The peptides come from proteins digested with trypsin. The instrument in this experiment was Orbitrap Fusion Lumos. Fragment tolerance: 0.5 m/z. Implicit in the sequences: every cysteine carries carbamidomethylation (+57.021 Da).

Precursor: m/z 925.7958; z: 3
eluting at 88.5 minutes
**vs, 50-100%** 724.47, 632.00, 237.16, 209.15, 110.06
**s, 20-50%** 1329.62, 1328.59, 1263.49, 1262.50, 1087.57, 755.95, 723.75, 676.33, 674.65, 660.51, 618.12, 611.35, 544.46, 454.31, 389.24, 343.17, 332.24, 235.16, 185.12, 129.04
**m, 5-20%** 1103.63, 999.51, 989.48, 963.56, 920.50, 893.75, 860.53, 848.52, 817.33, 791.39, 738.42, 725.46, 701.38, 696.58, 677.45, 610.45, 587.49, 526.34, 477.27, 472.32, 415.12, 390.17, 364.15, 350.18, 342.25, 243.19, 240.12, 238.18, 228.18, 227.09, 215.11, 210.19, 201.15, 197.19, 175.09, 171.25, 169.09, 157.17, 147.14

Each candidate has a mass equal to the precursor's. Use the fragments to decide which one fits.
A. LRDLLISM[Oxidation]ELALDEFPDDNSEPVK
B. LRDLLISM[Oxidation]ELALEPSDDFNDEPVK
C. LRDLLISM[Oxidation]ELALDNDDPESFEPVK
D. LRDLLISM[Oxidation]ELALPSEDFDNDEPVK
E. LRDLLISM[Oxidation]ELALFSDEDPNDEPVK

B, namely LRDLLISM[Oxidation]ELALEPSDDFNDEPVK. Matched b and y ions stand at 8 for A, 14 for B, 8 for C, 11 for D and 11 for E.

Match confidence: very high, 99%
Assignments: y1-H2O at 129.04, y1 at 147.14, y3 at 343.17, y4-H2O at 454.31, y4 at 472.32, b9^2+ at 544.46, b5 at 611.35, y11^2+ at 632.00, y6 at 701.38, b6 at 724.47, b6 M+1 at 725.46, y7 at 848.52, y8 at 963.56, b9 at 1087.57, y11 at 1262.50, y11 M+1 at 1263.49